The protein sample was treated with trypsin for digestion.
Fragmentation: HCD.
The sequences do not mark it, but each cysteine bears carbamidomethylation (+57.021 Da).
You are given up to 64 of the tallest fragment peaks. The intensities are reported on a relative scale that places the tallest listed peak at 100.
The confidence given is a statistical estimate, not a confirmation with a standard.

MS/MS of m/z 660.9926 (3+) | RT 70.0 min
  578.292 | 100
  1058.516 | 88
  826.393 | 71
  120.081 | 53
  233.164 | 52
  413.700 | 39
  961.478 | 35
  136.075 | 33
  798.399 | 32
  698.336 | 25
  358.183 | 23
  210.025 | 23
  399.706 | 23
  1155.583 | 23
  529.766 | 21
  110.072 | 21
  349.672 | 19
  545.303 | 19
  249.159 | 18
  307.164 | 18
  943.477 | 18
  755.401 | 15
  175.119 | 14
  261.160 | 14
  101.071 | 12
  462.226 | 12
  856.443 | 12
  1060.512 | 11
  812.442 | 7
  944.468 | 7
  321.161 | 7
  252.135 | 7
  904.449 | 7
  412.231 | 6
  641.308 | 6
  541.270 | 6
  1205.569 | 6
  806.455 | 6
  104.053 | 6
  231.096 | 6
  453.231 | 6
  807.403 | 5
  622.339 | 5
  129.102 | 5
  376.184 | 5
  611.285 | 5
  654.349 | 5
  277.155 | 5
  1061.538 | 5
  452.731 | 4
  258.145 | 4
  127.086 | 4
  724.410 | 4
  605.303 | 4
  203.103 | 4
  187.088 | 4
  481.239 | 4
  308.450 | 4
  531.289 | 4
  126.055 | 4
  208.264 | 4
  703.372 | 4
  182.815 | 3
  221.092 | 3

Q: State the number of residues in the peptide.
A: Length: 17 residues.

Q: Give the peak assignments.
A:
101.071	immonium Q
110.072	immonium H
120.081	immonium F
175.119	y1
252.135	int(PPG)
321.161	b5(2+)
349.672	b6(2+)
413.700	b7(2+)
452.731	y7(2+)
462.226	b8(2+)
481.239	y8(2+)
529.766	y9(2+)
545.303	y4
578.292	y10(2+)
611.285	int(PPGPFD)
641.308	b5
698.336	b6
798.399	a7
807.403	y6
826.393	b7
904.449	y7
961.478	y8
1058.516	y9
1155.583	y10

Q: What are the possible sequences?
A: FREAHGQPPGPFDEQIR
ID confidence: very strong